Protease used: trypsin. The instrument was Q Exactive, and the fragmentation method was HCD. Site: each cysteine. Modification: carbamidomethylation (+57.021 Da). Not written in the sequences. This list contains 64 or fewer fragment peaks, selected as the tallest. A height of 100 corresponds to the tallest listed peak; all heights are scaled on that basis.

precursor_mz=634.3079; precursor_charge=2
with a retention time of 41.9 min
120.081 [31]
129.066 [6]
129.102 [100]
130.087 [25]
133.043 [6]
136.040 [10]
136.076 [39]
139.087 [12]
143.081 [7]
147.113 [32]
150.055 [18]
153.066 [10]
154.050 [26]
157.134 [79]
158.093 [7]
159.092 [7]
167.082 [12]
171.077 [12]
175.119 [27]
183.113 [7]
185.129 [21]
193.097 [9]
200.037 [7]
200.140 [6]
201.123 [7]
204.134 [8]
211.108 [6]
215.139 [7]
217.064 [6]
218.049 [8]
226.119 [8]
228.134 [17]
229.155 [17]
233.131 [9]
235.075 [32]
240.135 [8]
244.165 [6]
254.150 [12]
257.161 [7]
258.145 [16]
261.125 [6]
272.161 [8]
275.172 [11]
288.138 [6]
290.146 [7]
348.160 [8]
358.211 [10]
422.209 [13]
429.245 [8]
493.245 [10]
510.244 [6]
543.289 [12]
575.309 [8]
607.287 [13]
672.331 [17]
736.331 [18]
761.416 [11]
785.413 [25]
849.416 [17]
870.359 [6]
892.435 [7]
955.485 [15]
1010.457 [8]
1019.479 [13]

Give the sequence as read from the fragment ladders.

The precursor ion at m/z 634.3079 carries charge 2+, so its neutral mass is 1266.601 Da.

Start at 19.018 (water plus a proton) and follow the y series from the C-terminus:
y1 147.113: +128.095 = K
y2 275.172: +128.059 = Q
y3 422.209: +147.037 = M(+15.99)
y4 493.245: +71.036 = A
y5 607.287: +114.042 = N
y6 736.331: +129.044 = E
y7 849.416: +113.085 = L/I
Beyond the last y ion, up to the whole peptide (MH+): 418.19 = a gap, not read here

Reading from the N-terminal end, the b series starts at a proton (1.007):
b2 185.129: +184.122 = a gap consistent with A + L/I
b3 272.161: +87.032 = S

b 272.161 plus y 849.416 differs from the neutral mass plus two protons by 147.04 = M(+15.99)

The steps fix [184.122 Da]SM(ox)LENAM(ox)QK, where a mass stands for residues that they leave open. L stands for leucine or isoleucine, which have the same mass.

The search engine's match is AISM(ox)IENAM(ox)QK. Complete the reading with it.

184.122 = AI (calculated 184.121)
Total: 1266.595 Da calculated, 1266.601 Da from the precursor.

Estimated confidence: 0.99
Peaks accounted for: 147.113 is y1, 275.172 is y2, 422.209 is y3, 493.245 is y4, 607.287 is y5, 736.331 is y6, 849.416 is y7, 185.129 is b2, 272.161 is b3, 129.102 is y1-H2O, 130.087 is y1-NH3, 257.161 is y2-H2O, 258.145 is y2-NH3, 358.211 is y3-CH4SO, 429.245 is y4-CH4SO, 543.289 is y5-CH4SO, 672.331 is y6-CH4SO, 785.413 is y7-CH4SO, 1019.479 is y9-CH4SO, 254.150 is b3-H2O, 157.134 is a2, 244.165 is a3, 348.160 is int(ISM(ox))